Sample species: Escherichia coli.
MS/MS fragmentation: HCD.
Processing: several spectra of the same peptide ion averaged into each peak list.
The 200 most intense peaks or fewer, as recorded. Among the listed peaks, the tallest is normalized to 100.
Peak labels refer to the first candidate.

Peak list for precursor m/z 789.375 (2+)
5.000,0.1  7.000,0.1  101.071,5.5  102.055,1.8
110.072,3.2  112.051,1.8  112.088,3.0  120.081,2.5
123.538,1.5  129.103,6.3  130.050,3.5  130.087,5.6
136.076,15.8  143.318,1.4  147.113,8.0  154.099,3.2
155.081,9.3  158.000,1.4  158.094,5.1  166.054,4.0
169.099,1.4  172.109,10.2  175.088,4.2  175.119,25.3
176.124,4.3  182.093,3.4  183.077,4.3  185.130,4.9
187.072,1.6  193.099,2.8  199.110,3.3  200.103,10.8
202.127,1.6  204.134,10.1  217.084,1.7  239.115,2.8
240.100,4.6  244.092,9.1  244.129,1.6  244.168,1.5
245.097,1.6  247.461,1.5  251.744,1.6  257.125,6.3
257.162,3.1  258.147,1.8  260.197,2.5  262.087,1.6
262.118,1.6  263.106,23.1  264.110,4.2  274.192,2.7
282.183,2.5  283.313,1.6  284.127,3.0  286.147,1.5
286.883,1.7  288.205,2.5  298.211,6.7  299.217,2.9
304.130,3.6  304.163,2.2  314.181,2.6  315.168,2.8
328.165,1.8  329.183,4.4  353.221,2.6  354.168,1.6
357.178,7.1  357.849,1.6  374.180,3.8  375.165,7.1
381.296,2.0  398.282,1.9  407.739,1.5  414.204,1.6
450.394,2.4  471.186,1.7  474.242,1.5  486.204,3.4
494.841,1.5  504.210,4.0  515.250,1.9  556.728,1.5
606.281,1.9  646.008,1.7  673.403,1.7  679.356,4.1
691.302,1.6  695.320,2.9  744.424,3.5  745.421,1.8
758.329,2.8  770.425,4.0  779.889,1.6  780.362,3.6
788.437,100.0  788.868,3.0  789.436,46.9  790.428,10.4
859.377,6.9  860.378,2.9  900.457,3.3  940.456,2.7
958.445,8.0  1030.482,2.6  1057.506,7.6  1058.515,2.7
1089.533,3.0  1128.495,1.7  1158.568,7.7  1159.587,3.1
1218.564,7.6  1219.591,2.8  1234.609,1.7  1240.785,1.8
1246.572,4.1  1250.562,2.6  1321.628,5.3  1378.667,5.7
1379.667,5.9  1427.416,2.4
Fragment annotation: 147.113 y1, 204.134 y2, 758.329 y7, 859.377 y8, 958.445 y9, 1057.506 y10, 1158.568 y11, 1321.628 y12, 200.103 b2, 257.125 b3, 1246.572 b12, 129.103 y1-H2O, 130.087 y1-NH3, 314.181 y3-H2O, 315.168 y3-NH3, 182.093 b2-H2O, 183.077 b2-NH3, 239.115 b3-H2O, 240.100 b3-NH3, 504.210 b5-NH3, 101.071 a1, 172.109 a2, 1218.564 a12, 780.362 parent-H2O++, 136.076 Y immonium, 860.378 y8 M+1, 1058.515 y10 M+1, 1159.587 y11 M+1
Proposed peptide: QAGYTVVTTSSEQGK + a sodium ion in place of a proton (+21.982 Da) (site open)
Confidence: very high, 99%
From protein: Uncharacterized tRNA/rRNA methyltransferase YfiF (yfiF, P0AGJ5); Protein positions: 267-281